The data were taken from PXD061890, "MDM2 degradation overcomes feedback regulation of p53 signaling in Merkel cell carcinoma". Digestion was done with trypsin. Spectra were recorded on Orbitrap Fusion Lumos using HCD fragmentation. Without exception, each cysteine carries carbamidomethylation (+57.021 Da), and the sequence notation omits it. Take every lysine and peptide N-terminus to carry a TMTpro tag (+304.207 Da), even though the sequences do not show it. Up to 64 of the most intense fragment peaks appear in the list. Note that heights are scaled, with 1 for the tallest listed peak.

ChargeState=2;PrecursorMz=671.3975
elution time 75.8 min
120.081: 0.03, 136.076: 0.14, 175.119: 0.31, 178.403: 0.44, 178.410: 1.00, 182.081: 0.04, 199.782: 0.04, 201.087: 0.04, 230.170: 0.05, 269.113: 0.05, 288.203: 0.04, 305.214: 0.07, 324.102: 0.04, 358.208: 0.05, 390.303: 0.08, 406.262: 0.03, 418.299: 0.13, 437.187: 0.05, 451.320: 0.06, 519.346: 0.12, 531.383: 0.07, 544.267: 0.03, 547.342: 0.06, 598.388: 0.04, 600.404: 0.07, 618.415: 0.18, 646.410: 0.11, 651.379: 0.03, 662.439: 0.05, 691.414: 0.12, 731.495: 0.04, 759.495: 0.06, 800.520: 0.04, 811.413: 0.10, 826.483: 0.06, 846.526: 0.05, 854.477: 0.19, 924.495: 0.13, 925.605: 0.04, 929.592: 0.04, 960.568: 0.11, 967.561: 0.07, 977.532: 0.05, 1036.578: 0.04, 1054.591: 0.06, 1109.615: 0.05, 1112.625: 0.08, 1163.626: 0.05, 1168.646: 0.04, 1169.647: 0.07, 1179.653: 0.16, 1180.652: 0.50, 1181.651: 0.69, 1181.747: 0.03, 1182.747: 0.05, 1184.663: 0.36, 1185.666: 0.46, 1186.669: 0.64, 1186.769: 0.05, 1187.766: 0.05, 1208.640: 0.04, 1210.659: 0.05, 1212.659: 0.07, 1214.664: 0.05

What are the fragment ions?
y1 +R at 175.119; y2 +L at 288.203; y5 +YIS at 651.379; y6 +C at 811.413; y7 +L at 924.495; b1 +L at 418.299; b2 +L at 531.383; b3 +C at 691.414; b4 +Y at 854.477; b5 +I at 967.561; b6 +S at 1054.591; y3-NH3 at 358.208; b6-H2O at 1036.578; a1 at 390.303; a4 at 826.483; Y immonium at 136.076; intact tag at 305.214

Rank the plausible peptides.
LLCYISLR (confidence 0.99)

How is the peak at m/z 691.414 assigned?
The ion b3 gives the peak at m/z 691.414; it corresponds to the first 3 residues (LLC), charge 1+.

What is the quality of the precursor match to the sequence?
Calc. m/z 671.3978, error -0.5 ppm.

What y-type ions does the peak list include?
y1, y2, y5, y6 and y7.

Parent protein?
Protein TASOR (TASOR, Q9UK61), residues 369 to 376.